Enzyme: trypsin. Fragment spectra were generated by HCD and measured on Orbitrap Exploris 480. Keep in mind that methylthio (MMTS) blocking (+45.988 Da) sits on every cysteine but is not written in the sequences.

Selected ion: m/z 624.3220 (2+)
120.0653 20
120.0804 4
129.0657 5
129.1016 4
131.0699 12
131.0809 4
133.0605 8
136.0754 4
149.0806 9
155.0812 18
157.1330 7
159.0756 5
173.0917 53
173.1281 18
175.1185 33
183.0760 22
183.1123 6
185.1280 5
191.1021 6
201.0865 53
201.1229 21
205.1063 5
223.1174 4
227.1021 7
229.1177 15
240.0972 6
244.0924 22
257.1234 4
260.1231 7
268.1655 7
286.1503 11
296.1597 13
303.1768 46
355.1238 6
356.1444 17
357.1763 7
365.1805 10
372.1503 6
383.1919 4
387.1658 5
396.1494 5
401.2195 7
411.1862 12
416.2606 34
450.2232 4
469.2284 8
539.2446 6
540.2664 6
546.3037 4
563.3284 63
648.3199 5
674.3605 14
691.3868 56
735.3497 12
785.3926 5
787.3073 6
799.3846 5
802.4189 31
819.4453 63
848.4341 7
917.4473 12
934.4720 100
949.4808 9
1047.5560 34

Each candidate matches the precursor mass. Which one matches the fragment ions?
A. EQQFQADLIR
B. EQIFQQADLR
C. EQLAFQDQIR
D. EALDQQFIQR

D
For the b and y ions, the match counts are 1 for A, 1 for B, 2 for C and 9 for D.

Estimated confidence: 99%
Assigned peaks:
- y7, 934.4720
- y6, 819.4453
- y4, 563.3284
- y5, 691.3868
- b2, 201.0865
- a2, 173.0917
- y2, 303.1768
- y8, 1047.5560
- y3, 416.2606
- y1, 175.1185
- y6-NH3, 802.4189
- b2-H2O, 183.0760
- int(DQ), 244.0924
- int(LD-CO), 201.1229
- int(LD), 229.1177
- y5-NH3, 674.3605
- b3-H2O, 296.1597
- y7-NH3, 917.4473
- b4-H2O, 411.1862
- y2-NH3, 286.1503
- int(AL-CO), 157.1330
- int(LDQ), 357.1763
- int(DQQ), 372.1503
- b5-H2O, 539.2446
- int(AL), 185.1280
- immonium F, 120.0804
- int(QQ), 257.1234
- y4-NH3, 546.3037